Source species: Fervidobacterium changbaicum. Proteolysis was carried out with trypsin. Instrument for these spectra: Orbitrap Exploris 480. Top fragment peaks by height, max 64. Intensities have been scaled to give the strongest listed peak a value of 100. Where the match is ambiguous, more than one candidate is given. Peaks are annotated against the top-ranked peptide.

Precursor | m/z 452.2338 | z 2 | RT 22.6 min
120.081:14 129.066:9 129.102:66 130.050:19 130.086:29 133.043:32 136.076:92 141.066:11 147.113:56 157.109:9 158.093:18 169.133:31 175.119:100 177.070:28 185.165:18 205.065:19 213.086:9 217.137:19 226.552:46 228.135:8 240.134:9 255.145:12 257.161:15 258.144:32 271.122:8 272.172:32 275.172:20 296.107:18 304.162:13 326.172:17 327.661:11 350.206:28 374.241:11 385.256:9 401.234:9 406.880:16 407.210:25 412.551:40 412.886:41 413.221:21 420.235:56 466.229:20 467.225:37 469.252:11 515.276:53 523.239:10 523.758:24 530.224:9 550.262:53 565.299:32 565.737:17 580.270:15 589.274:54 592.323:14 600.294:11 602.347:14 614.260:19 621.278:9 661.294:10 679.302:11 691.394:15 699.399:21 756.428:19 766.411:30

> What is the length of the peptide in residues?
The peptide is 8 residues long.

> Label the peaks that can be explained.
147.113 [y1 +K], 275.172 [y2 +Q], 374.241 [y3 +V], 602.347 [y5 +DL], 699.399 [y6 +P], 350.206 [y6++], 756.428 [y7 +G], 205.065 [b2 +M(+15.99)G], 530.224 [b5 +PDL], 129.102 [y1-H2O], 130.086 [y1-NH3], 257.161 [y2-H2O], 258.144 [y2-NH3], 141.066 [b2-CH4SO], 466.229 [b5-CH4SO], 565.299 [b6-CH4SO], 177.070 [a2], 420.235 [prec-CH4SO++]

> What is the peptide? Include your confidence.
M(+15.99)GPDLVQK
Estimated probability: 99%
Probably co-isolated: LMRNPEM(+15.99)YER [z=3] - 175.119 [y1], 304.162 [y2], 401.234 [b3], 467.225 [y3], 515.276 [b4], 614.260 [y4]